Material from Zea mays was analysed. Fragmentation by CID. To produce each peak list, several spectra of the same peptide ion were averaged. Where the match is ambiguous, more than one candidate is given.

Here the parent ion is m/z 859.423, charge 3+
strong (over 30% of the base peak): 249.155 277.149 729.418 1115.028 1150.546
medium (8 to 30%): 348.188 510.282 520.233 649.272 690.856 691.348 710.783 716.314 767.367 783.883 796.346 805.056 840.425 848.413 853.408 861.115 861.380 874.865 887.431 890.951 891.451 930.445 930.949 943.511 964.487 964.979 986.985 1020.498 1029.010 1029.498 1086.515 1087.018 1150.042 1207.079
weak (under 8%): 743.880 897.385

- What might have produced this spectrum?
  YLAGDEFTLADAN[Deamidated]HASYLLYLSK - 99%

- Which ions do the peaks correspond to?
  a2+ 249.155
b2+ 277.149
b3+ 348.188
y4+ 510.282
b5+ 520.233
b6+ 649.272
y12++ 690.856
y12++ 13C 691.348
y21+++ 767.367
y14++ 783.883
b7+ 796.346
y22+++ 805.056
y15++ 840.425
prec-H2O+++ 853.408
y16++ 890.951
y16++ 13C 891.451
b8+ 897.385
y17++ 964.487
y17++ 13C 964.979
y18-NH3++ 1020.498
y18++ 1029.010
y18++ 13C 1029.498
y19++ 1086.515
y19++ 13C 1087.018
y20++ 1115.028
y21++ 1150.546
y22++ 1207.079